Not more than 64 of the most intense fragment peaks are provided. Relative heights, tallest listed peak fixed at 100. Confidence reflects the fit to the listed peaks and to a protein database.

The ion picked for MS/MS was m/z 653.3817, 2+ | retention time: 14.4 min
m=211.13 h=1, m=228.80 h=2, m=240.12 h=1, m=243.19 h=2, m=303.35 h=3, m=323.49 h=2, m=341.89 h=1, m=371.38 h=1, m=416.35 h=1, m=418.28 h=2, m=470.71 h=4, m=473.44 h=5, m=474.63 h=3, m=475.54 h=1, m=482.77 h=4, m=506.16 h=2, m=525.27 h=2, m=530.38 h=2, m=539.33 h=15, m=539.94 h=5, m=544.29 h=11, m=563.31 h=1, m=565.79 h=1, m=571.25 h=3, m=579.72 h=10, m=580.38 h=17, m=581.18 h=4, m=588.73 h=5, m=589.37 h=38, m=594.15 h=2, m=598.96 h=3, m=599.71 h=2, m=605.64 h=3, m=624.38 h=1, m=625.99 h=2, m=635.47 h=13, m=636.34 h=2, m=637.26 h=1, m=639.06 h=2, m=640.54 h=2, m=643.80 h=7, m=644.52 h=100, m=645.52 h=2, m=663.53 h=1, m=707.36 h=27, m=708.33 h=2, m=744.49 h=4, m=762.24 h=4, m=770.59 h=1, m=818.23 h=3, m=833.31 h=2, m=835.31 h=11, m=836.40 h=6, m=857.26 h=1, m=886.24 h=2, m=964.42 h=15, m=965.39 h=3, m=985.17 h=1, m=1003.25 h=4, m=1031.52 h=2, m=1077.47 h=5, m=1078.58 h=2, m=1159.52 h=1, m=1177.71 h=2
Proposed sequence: EVIEKYAAVRK
Estimated confidence: very high
Mods: none; Precursor error: +2.8 ppm; Cleavages seen: 7 of 10; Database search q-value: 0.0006; Source protein: Small ribosomal subunit protein uS14 (rpsN, A0A2T5IQ22); Protein's organism: Trichococcus patagoniensis
Peaks accounted for:
644.52: prec-H2O++
707.36: y6
539.33: y9++
964.42: y8
544.29: y5
835.31: y7
579.72: y10-H2O++
836.40: y7 13C
588.73: y10++
1077.47: y9
482.77: y8++
762.24: b6
1003.25: b9
965.39: y8 13C
818.23: y7-NH3
228.80: b2
708.33: y6 13C
886.24: b8-H2O
1078.58: y9 13C

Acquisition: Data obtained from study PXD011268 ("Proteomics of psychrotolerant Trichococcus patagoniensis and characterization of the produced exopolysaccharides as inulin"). The material is from Trichococcus patagoniensis. Sample details: strain: DSM 18806T; material: cells; treatment: growth at 0 °C; extract: French press lysate, in-gel tryptic digest; fraction: gel slice d. The protease used was trypsin. Instrument and fragmentation method: LTQ Orbitrap, CID. Low-resolution MS/MS; allow 0.5 m/z on fragment masses.